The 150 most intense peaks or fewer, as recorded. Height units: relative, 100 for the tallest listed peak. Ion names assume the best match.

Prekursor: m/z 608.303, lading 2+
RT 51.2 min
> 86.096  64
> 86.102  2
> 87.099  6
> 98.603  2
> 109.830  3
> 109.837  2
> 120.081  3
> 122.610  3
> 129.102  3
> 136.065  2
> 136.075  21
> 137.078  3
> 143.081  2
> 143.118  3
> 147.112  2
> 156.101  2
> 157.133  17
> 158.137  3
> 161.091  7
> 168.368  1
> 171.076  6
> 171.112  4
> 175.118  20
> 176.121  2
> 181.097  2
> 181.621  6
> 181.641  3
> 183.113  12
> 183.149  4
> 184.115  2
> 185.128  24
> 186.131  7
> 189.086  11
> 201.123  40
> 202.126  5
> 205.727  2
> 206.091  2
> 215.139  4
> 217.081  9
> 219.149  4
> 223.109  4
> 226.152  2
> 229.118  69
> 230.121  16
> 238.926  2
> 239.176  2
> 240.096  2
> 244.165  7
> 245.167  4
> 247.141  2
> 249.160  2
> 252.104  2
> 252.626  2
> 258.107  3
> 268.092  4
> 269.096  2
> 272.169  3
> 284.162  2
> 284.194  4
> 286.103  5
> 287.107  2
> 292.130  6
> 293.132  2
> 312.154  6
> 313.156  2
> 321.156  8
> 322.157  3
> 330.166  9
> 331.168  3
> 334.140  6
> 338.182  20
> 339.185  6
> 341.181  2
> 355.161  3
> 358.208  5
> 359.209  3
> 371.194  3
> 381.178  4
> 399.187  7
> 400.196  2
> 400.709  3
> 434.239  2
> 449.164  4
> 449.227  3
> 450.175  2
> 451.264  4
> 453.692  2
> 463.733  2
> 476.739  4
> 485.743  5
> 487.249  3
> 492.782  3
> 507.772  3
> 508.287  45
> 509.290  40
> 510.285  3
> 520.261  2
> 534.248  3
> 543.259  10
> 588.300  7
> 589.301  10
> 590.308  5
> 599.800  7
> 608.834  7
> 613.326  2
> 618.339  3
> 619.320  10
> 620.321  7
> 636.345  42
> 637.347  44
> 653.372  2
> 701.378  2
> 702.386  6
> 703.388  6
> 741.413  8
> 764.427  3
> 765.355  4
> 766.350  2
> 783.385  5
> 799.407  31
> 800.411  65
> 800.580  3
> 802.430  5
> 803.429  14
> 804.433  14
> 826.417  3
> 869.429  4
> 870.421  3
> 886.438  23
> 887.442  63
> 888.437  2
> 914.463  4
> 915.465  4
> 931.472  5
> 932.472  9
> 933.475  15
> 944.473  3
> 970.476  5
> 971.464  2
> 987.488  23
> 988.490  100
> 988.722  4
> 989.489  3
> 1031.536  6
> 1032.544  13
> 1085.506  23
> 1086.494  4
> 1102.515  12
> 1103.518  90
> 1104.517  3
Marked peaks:
86.096,imm. L/I
87.099,imm. L/I iso1
136.075,imm. Y
137.078,imm. Y iso1
143.118,internal GI-CO
161.091,internal TS-CO
171.076,internal TS-H2O
171.112,internal GI
175.118,y1
176.121,y1 iso1
189.086,internal TS
201.123,a2
202.126,a2 iso1
217.081,internal DT
229.118,b2
230.121,b2 iso1
292.130,internal YQ
293.132,internal YQ iso1
312.154,b3-H2O
313.156,b3-H2O iso1
321.156,y2-NH3
322.157,y2-NH3 iso1
330.166,b3
331.168,b3 iso1
338.182,y2
339.185,y2 iso1
399.187,b4-H2O
434.239,y3-NH3
451.264,y3
508.287,y4
619.320,y5-NH3
620.321,y5-NH3 iso1
636.345,y5
799.407,y6
886.438,y7
987.488,y8
1102.515,y9
Candidate: IDTSYQGIYR
Estimated confidence: 0.99
Next best: -
PTMs: none; Elemental formula: C54H82N14O18; Monoisotopic mass: 1214.5932 Da; Share of listed intensity explained: 39%; Bonds covered: 9 of 9; Measured neutral mass: 1214.591 Da; Residues the ladder does not order: none

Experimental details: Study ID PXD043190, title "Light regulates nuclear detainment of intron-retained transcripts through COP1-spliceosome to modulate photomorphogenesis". This sample is of Arabidopsis thaliana origin. Experimental condition: genotype: DCS2 overexpression (YFP tag); treatment: immunoprecipitation bait DCS2 (YFP tag). The protease here was trypsin. Acquisition: HCD on Orbitrap Fusion.